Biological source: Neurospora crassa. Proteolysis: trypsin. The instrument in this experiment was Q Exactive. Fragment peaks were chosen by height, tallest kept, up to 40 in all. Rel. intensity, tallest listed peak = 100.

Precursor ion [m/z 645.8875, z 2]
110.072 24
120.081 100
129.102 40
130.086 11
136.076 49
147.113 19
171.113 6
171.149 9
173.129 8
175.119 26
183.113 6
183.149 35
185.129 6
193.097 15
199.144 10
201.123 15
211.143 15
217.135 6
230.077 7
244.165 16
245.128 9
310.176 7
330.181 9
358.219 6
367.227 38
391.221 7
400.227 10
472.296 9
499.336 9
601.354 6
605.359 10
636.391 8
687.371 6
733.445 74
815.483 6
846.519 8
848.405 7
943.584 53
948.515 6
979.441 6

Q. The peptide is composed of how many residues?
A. Residue count: 11.

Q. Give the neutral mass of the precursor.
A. 1289.760 Da, found by subtracting 1.00728 from the m/z and multiplying the difference by 2.

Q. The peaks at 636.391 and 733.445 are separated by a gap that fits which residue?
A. The difference is 97.054, which corresponds to proline (P), residue mass 97.053.

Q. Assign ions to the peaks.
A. 147.113 is y1 +K, 244.165 is y2 +P, 499.336 is y4 +RV, 636.391 is y5 +H, 733.445 is y6 +P, 367.227 is y6^2, 943.584 is y8 +PL, 472.296 is y8^2, 201.123 is b2 +LS, 129.102 is y1-18, 130.086 is y1-17, 183.113 is b2-18, 330.181 is b3-18, 173.129 is a2, 183.149 is PL-28 internal, 211.143 is PL internal, 217.135 is FP-28 internal, 245.128 is FP internal, 391.221 is PHR internal, 601.354 is PLPHR internal, 110.072 is Imm-H, 120.081 is Imm-F

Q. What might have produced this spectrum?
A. LSFPLPHRVPK (secure, 99%)

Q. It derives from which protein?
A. 60S ribosomal protein L20 (NCU08389, V5IQT8), residues 148 to 158.

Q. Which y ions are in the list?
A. y1, y2, y4, y5, y6 and y8.